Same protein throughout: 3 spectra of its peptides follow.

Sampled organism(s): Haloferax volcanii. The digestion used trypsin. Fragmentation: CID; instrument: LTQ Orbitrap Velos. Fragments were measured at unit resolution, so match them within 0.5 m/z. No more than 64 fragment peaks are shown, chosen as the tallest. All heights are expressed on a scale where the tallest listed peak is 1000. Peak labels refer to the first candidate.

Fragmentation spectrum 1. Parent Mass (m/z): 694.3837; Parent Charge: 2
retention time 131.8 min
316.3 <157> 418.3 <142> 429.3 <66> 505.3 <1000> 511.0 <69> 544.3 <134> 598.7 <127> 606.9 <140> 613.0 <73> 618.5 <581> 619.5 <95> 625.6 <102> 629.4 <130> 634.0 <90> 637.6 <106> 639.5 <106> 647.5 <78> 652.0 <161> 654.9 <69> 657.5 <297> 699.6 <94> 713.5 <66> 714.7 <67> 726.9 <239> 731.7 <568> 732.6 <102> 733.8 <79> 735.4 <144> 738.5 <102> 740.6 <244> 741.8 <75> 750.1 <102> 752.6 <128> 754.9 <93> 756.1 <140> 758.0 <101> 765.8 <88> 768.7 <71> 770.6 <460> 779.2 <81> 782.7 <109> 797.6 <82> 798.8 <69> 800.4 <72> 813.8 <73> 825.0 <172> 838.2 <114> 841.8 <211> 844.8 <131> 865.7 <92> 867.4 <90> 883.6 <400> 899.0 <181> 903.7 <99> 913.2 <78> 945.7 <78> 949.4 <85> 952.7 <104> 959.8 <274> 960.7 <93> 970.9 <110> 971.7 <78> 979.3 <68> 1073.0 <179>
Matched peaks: 418.3 y3 | 505.3 y4 | 618.5 y5 | 731.7 y6 | 959.8 y8 | 316.3 b3 | 429.3 b4 | 544.3 b5 | 657.5 b6 | 770.6 b7 | 883.6 b8 | 713.5 y6-H2O | 639.5 b6-H2O | 752.6 b7-H2O | 865.7 b8-H2O | 952.7 b9-H2O | 619.5 y5 isotope | 732.6 y6 isotope | 960.7 y8 isotope
Top candidate: MALLDILLSQDR
P(correct): 0.99

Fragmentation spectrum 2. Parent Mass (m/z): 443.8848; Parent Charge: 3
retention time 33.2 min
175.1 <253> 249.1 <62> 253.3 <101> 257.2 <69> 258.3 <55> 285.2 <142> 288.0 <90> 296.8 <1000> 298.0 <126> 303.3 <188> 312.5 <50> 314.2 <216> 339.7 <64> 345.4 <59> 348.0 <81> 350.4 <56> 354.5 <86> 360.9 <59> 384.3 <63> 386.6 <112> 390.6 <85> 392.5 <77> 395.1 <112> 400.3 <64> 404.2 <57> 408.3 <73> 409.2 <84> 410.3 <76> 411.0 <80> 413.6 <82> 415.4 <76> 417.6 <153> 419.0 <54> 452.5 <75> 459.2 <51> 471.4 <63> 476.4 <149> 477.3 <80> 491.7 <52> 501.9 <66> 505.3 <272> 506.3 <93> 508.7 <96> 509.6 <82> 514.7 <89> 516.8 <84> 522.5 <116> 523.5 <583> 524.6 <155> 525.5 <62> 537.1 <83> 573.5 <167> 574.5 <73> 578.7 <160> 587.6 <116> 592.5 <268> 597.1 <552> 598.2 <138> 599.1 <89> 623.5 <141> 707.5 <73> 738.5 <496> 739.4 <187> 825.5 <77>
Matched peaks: 175.1 y1 | 303.3 y2 | 253.3 y4(2+) | 592.5 y5 | 296.8 y5(2+) | 707.5 y6 | 354.5 y6(2+) | 471.4 y8(2+) | 537.1 y9(2+) | 476.4 b4 | 623.5 b5 | 312.5 b5(2+) | 738.5 b6 | 825.5 b7 | 413.6 b7(2+) | 514.7 b9(2+) | 578.7 b10(2+) | 505.3 y4 or b9-H2O(2+) | 739.4 b6 isotope
Top candidate: TRMSFDSAMKR
P(correct): 0.99

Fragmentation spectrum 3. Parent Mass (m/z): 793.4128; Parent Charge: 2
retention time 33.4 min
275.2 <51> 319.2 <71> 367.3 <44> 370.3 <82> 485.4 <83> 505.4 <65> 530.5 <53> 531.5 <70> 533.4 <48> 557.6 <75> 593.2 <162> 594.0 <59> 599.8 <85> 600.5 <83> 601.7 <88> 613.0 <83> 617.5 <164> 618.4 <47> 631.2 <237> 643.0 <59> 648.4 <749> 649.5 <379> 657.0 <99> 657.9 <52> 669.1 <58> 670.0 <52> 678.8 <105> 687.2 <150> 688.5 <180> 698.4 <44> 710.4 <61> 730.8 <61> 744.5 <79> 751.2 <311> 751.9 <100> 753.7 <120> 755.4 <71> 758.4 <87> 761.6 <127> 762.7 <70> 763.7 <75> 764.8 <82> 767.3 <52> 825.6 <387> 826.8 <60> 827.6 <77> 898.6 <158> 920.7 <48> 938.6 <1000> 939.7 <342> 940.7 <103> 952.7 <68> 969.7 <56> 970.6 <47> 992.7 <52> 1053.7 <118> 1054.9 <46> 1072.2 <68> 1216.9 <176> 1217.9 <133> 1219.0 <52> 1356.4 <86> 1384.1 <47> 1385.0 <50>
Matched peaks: 530.5 y5 | 617.5 y6 | 688.5 y7 | 825.6 y8 | 938.6 y9 | 1053.7 y10 | 1216.9 y11 | 687.2 y12(2+) | 370.3 b3 | 533.4 b4 | 648.4 b5 | 761.6 b6 | 898.6 b7 | 969.7 b8 | 485.4 b8(2+) | 593.2 b11(2+) | 657.0 b12(2+) | 920.7 y9-H2O | 744.5 b6-NH3 | 952.7 b8-NH3 | 505.4 a4 | 618.4 y6 isotope | 649.5 b5 isotope | 762.7 b6 isotope | 939.7 y9 isotope | 1054.9 y10 isotope | 1217.9 y11 isotope
Top candidate: NVRYDLHASGAQVR
P(correct): 0.99

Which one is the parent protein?
Aspartate carbamoyltransferase (pyrB, A0A558G866).

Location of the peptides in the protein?
TRMSFDSAMKR (54-64), NVRYDLHASGAQVR (192-205), MALLDILLSQDR (293-304).

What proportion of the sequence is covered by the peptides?
37 of 304 residues covered (12%).